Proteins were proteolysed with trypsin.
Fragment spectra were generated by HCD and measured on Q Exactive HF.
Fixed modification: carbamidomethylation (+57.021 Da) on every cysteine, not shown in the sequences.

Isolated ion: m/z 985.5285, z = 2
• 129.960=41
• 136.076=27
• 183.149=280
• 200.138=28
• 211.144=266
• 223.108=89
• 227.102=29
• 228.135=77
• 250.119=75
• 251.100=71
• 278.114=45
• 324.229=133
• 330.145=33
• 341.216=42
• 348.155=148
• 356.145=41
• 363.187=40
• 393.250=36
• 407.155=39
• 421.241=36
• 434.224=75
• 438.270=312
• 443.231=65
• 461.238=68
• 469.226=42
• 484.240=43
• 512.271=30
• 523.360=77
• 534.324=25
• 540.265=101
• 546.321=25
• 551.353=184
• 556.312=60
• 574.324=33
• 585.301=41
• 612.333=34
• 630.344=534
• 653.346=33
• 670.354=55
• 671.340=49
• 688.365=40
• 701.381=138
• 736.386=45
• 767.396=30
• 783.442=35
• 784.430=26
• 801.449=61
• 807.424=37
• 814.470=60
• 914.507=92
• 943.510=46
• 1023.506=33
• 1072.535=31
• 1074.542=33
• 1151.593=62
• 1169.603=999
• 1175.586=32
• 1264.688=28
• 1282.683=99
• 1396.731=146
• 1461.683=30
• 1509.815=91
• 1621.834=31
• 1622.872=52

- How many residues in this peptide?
  Residue count: 18.

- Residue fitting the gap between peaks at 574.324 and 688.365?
  gap=114.041; residue=asparagine (N); residue mass=114.043

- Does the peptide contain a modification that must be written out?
  Nope.

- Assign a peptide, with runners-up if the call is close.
  SYPILNIPEELAPVATDK, firm, 99%

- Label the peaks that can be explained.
  363.19  y3 +TDK
434.22  y4 +A
630.34  y6 +PV
701.38  y7 +A
814.47  y8 +L
943.51  y9 +E
1169.60  y11 +PE
585.30  y11^2+
1282.68  y12 +I
1396.73  y13 +N
1509.82  y14 +L
251.10  b2 +SY
348.16  b3 +P
461.24  b4 +I
574.32  b5 +L
688.37  b6 +N
801.45  b7 +I
612.33  y6-H2O
1151.59  y11-H2O
1264.69  y12-H2O
330.15  b3-H2O
443.23  b4-H2O
556.31  b5-H2O
670.35  b6-H2O
671.34  b6-NH3
783.44  b7-H2O
784.43  b7-NH3
223.11  a2
183.15  int(PI-CO)
200.14  int(LN-CO)
211.14  int(PI)
227.10  int(PE)
228.14  int(LN)
324.23  int(PIL)
341.22  int(ILN)
356.15  int(PEE)
438.27  int(PILN)
469.23  int(IPEE)
484.24  int(PVATD)
540.27  int(PEELA)
551.35  int(PILNI)
136.08  imm. Y
Likely co-fragmented peptide: NYEFMWNPHLGYILTCPSNLGTGLR [z=3] - b2 278.11, b3 407.16, y9 914.51, y11 1175.59, y15 1621.83